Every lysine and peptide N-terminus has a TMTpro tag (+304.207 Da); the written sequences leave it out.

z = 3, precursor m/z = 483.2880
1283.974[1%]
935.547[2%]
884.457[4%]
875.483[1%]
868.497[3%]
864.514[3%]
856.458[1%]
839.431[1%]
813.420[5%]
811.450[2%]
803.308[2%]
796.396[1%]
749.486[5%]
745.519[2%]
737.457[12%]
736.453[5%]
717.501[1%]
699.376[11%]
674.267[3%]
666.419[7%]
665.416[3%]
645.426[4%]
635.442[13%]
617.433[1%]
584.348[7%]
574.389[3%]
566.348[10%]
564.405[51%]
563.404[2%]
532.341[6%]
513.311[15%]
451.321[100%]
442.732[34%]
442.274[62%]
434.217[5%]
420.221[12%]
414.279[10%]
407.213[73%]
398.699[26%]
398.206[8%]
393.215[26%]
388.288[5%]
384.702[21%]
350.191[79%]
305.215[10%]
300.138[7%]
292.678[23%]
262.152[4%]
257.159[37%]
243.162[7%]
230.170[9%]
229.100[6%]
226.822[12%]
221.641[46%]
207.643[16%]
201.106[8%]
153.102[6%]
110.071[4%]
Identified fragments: 110.071 = Imm-H, 221.641 = b1++, 257.159 = b2++, 292.678 = b3++, 305.215 = intact tag, 350.191 = b4++, 398.206 = b5-H2O++, 398.699 = b5-NH3++, 407.213 = b5++, 414.279 = a1, 434.217 = b6-NH3++, 442.274 = b1, 442.732 = b6++, 451.321 = y1, 513.311 = b2, 564.405 = y2, 584.348 = b3, 617.433 = y3-H2O, 635.442 = y3, 699.376 = b4, 749.486 = y4, 796.396 = b5-NH3, 813.420 = b5, 856.458 = a6, 864.514 = y5, 884.457 = b6, 935.547 = y6
Best candidate: HAADNALK
Estimated confidence: 99%
Also possible: nothing close
Molecular formula: C51[13C]14H108N14[15N]4O18
Precursor mass error: -1.3 ppm
Backbone bonds with an ion: 7 of 7
Neutral mass: 1446.842 Da

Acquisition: Digestion protease: trypsin. The mass spectrometer was Orbitrap Fusion Lumos.